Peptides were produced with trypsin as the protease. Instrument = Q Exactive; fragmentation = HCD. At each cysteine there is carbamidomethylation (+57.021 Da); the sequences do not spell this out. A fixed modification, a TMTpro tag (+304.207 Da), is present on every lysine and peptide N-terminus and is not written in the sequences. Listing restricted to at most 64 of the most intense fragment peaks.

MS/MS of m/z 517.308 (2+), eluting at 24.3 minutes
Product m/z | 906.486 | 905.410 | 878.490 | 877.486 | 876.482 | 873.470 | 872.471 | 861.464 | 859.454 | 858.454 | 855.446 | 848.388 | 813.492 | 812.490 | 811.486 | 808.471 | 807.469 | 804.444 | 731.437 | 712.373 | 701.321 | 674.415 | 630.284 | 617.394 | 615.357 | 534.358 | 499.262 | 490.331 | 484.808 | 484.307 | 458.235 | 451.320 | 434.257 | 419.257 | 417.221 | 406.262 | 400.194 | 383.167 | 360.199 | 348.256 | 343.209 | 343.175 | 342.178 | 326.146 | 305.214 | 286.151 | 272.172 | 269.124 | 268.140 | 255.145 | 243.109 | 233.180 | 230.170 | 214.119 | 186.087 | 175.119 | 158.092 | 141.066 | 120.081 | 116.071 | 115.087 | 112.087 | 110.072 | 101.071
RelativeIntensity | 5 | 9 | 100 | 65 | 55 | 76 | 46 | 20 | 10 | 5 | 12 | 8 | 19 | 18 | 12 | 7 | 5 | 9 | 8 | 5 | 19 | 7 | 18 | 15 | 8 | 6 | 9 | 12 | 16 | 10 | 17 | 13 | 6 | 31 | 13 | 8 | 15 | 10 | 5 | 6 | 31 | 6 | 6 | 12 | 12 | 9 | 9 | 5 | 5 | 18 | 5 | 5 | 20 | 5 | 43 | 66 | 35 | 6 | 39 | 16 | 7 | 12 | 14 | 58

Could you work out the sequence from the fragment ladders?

The precursor, m/z 517.308 with charge state 2+, has neutral mass 1032.601 Da.

The y ladder begins at 19.018 (water plus a proton) and is read from the C-terminus:
y1 175.119: +156.101 = R
y3 360.199: +185.080 = tentatively A + N, or G + Q, order unknown
y4 417.221: +57.022 = G
y6 615.357: +198.136 = perhaps V + V
What is left from the last y ion to MH+: 418.25 = N with the terminal +304.21

b ladder, read from the N-terminal end, beginning with a proton (1.007):
b1 419.257: +418.250 = N with the terminal +304.21
b3 617.394: +198.137 = perhaps V + V
b4 674.415: +57.021 = G
b5 731.437: +57.022 = G
From the final b ion to the whole peptide (MH+ minus water): 284.16 = tentatively Q + R, order unknown

Between the cleavages of b 731.437 and y 175.119, by the precursor mass: 128.06 = Q

These singly charged ions give only part of the sequence: N<198.137>GGQR.

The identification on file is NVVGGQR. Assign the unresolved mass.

- VV: calculated 198.137, observed 198.137
Peptide mass: 1032.600 Da (calculated).

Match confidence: high
Ions assigned: y1 at 175.119; y3 at 360.199; y4 at 417.221; y6 at 615.357; b1 at 419.257; b3 at 617.394; b4 at 674.415; b5 at 731.437; y1-NH3 at 158.092; y2-NH3 at 286.151; y3-NH3 at 343.175; y4-NH3 at 400.194; y5-NH3 at 499.262; a2 at 490.331; int. VGG at 214.119; int. GGQ at 243.109; int. VGGQ at 342.178; immonium Q at 101.071; immonium R-NH3 at 112.087; intact tag at 305.214